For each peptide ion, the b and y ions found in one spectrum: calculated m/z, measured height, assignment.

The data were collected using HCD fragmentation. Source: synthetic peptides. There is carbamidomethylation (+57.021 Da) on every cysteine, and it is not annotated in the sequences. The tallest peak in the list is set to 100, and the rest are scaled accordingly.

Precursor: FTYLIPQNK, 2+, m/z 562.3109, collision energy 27
<peaks>
[147.113, 1.5] = y1
[243.637, 0.1] = y4++
[249.123, 20.7] = b2
[261.156, 6.5] = y2
[300.179, 0.5] = y5++
[389.214, 1.6] = y3
[412.187, 13.1] = b3
[438.253, 4.8] = y7++
[486.267, 100.0] = y4
[488.777, 1.2] = y8++
[525.271, 14.5] = b4
[599.351, 33.3] = y5
[638.355, 3.2] = b5
[712.435, 22.7] = y6
[875.499, 39.1] = y7
[976.546, 5.7] = y8
</peaks>

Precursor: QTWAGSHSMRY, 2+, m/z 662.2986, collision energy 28
<peaks>
[182.081, 30.8] = y1
[230.114, 22.2] = b2
[338.182, 7.3] = y2
[416.193, 9.8] = b3
[419.187, 8.2] = y7++
[454.706, 11.9] = y8++
[469.223, 14.0] = y3
[487.230, 5.5] = b4
[547.745, 36.4] = y9++
[556.255, 23.7] = y4
[571.762, 22.2] = b10++
[598.269, 30.1] = y10++
[693.314, 24.6] = y5
[780.346, 18.3] = y6
[837.367, 100.0] = y7
[908.404, 76.6] = y8
[1094.484, 73.4] = y9
[1195.531, 7.0] = y10
</peaks>

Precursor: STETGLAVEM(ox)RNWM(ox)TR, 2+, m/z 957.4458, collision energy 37
<peaks>
[175.119, 100.0] = y1
[189.087, 29.1] = b2
[276.167, 22.2] = y2
[318.130, 15.5] = b3
[476.199, 18.6] = b5
[589.283, 16.6] = b6
[660.320, 19.1] = b7
</peaks>

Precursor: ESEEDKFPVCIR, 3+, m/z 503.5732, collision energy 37
<peaks>
[175.119, 16.4] = y1
[217.082, 6.1] = b2
[224.620, 0.5] = y3++
[288.203, 6.0] = y2
[322.681, 10.7] = y5++
[346.124, 1.2] = b3
[396.215, 0.7] = y6++
[448.234, 52.7] = y3
[460.263, 1.0] = y7++
[547.302, 27.9] = y4
[644.355, 100.0] = y5
[690.335, 0.7] = y11++
[718.289, 1.1] = b6
[791.423, 21.0] = y6
[865.357, 0.7] = b7
[919.518, 2.5] = y7
[1034.545, 1.5] = y8
</peaks>

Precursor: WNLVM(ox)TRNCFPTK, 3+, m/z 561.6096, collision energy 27
<peaks>
[147.113, 10.7] = y1
[301.130, 21.3] = b2
[345.213, 10.2] = y3
[414.214, 3.8] = b3
[512.256, 4.9] = y8++
[585.773, 19.9] = y9++
[635.308, 51.2] = y10++
[691.850, 76.7] = y11++
[748.871, 100.0] = y12++
[768.858, 5.5] = b12++
</peaks>

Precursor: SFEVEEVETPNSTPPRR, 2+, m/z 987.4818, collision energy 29
<peaks>
[175.119, 53.7] = y1
[235.108, 25.6] = b2
[364.150, 38.0] = b3
[463.219, 18.6] = b4
[513.278, 44.1] = y9++
[525.326, 30.1] = y4
[592.261, 18.7] = b5
[627.333, 66.8] = y11++
[691.855, 100.0] = y12++
[721.304, 22.8] = b6
[805.910, 97.8] = y14++
[820.372, 29.8] = b7
[924.501, 23.5] = y8
[949.415, 30.2] = b8
[1025.549, 50.6] = y9
[1050.463, 19.3] = b9
[1154.591, 16.4] = y10
[1449.638, 16.1] = b13
[1799.845, 36.7] = b16
</peaks>

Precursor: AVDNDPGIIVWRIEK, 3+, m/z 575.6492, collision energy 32
<peaks>
[147.113, 5.4] = y1
[171.113, 21.4] = b2
[276.155, 2.4] = y2
[286.140, 3.9] = b3
[389.239, 1.2] = y3
[415.748, 0.8] = y6++
[472.290, 2.6] = y7++
[528.832, 1.2] = y8++
[545.341, 6.7] = y4
[557.343, 4.6] = y9++
[605.869, 100.0] = y10++
[612.262, 8.8] = b6
[663.382, 7.0] = y11++
[720.404, 8.9] = y12++
[731.420, 21.4] = y5
[777.917, 35.5] = y13++
[782.368, 2.1] = b8
[827.452, 1.3] = y14++
[830.488, 31.0] = y6
[895.452, 0.8] = b9
[943.572, 42.0] = y7
[1056.656, 4.4] = y8
[1113.678, 8.0] = y9
[1210.731, 17.6] = y10
[1325.758, 0.9] = y11
</peaks>

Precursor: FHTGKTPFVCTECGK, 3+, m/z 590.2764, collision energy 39
<peaks>
[147.113, 78.8] = y1
[204.134, 38.5] = y2
[285.135, 100.0] = b2
[364.165, 76.7] = y3
[386.182, 9.4] = b3
[493.208, 28.6] = y4
[594.255, 24.5] = y5
[672.346, 6.5] = b6
[754.286, 46.9] = y6
[853.354, 27.7] = y7
[1000.423, 12.1] = y8
[1097.475, 19.9] = y9
</peaks>

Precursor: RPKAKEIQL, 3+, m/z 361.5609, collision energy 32
<peaks>
[132.102, 100.0] = y1
[227.150, 4.6] = b4++
[254.161, 75.4] = b2
[291.198, 24.0] = b5++
[355.719, 61.3] = b6++
[382.256, 26.3] = b3
[412.261, 76.0] = b7++
[453.293, 36.9] = b4
[476.290, 10.1] = b8++
[581.388, 40.5] = b5
[710.431, 65.3] = b6
[823.515, 5.2] = b7
</peaks>

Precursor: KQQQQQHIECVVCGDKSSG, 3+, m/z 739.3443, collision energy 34
<peaks>
[163.071, 11.0] = y2
[250.103, 9.0] = y3
[257.161, 16.7] = b2
[321.172, 6.0] = b5++
[378.198, 31.1] = y4
[385.219, 8.8] = b3
[453.731, 100.0] = b7++
[493.225, 10.5] = y5
[510.273, 30.1] = b8++
[513.278, 6.8] = b4
[550.247, 28.0] = y6
[574.794, 56.8] = b9++
[641.337, 21.9] = b5
[654.809, 79.3] = b10++
[704.344, 45.3] = b11++
[710.277, 56.2] = y7
[724.319, 4.9] = y13++
[753.878, 25.0] = b12++
[769.395, 43.9] = b6
[809.346, 33.5] = y8
[833.893, 7.1] = b13++
[862.404, 4.0] = b14++
[906.454, 30.4] = b7
[908.414, 12.0] = y9
[916.407, 3.1] = y16++
[919.917, 16.6] = b15++
[980.436, 4.1] = y17++
[1019.538, 12.2] = b8
[1068.445, 10.4] = y10
[1148.581, 6.7] = b9
[1197.487, 16.2] = y11
[1310.572, 6.0] = y12
</peaks>

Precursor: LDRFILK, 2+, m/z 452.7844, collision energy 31
<peaks>
[147.113, 72.8] = y1
[229.118, 2.4] = b2
[260.197, 29.3] = y2
[266.648, 2.1] = b4++
[323.190, 3.0] = b5++
[338.729, 18.1] = y5++
[385.219, 9.5] = b3
[396.242, 4.0] = y6++
[520.349, 1.8] = y4
[532.288, 20.5] = b4
[645.372, 100.0] = b5
[676.450, 3.1] = y5
[758.456, 84.2] = b6
[791.477, 10.3] = y6
</peaks>

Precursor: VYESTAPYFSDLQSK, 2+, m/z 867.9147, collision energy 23
<peaks>
[147.113, 2.7] = y1
[234.145, 4.4] = y2
[263.139, 21.4] = b2
[362.203, 1.8] = y3
[392.182, 12.6] = b3
[475.287, 3.2] = y4
[479.214, 2.7] = b4
[542.769, 5.4] = y9++
[580.261, 3.3] = b5
[590.314, 2.3] = y5
[651.298, 16.3] = b6
[677.346, 8.0] = y6
[736.849, 2.8] = y13++
[818.380, 4.3] = y14++
[824.415, 9.4] = y7
[987.478, 3.7] = y8
[1084.531, 100.0] = y9
[1155.568, 20.4] = y10
[1256.616, 8.6] = y11
[1343.648, 13.1] = y12
[1472.690, 8.0] = y13
</peaks>

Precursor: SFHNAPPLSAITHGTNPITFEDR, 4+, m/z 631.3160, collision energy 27
<peaks>
[175.119, 4.0] = y1
[283.632, 1.4] = y4++
[290.146, 3.9] = y2
[327.653, 6.6] = b6++
[334.156, 2.7] = y5++
[372.167, 3.1] = b3
[376.180, 11.0] = b7++
[432.722, 3.7] = b8++
[439.224, 3.5] = y7++
[476.238, 1.8] = b9++
[486.210, 2.7] = b4
[511.756, 1.3] = b10++
[549.274, 1.9] = b16+++
[557.247, 13.4] = b5
[566.257, 14.4] = y4
[581.625, 1.8] = b17+++
[619.320, 0.8] = b18+++
[643.810, 1.3] = y11++
[653.002, 2.4] = b19+++
[654.299, 3.2] = b6
[656.006, 0.9] = y18+++
[667.305, 93.2] = y5
[687.352, 0.7] = b13++
[694.334, 1.7] = y12++
[750.876, 2.5] = y13++
[751.352, 1.5] = b7
[766.386, 4.0] = b15++
[780.389, 1.5] = y6
[783.382, 0.9] = b22+++
[786.394, 2.5] = y14++
[823.408, 100.0] = b16++
[829.910, 12.1] = y15++
[864.436, 2.0] = b8
[877.441, 2.9] = y7
[886.452, 2.4] = y16++
[928.476, 2.1] = b18++
[934.979, 1.3] = y17++
[1022.505, 0.9] = b10
[1149.553, 1.6] = y10
</peaks>

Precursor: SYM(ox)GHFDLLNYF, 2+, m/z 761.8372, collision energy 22
<peaks>
[166.086, 17.2] = y1
[329.150, 51.2] = y2
[443.193, 12.5] = y3
[540.745, 8.1] = b9++
[597.766, 52.0] = b10++
[679.298, 76.0] = b11++
[854.314, 6.1] = b7
[967.398, 24.8] = b8
[1080.482, 55.3] = b9
[1194.525, 100.0] = b10
[1357.588, 6.3] = b11
</peaks>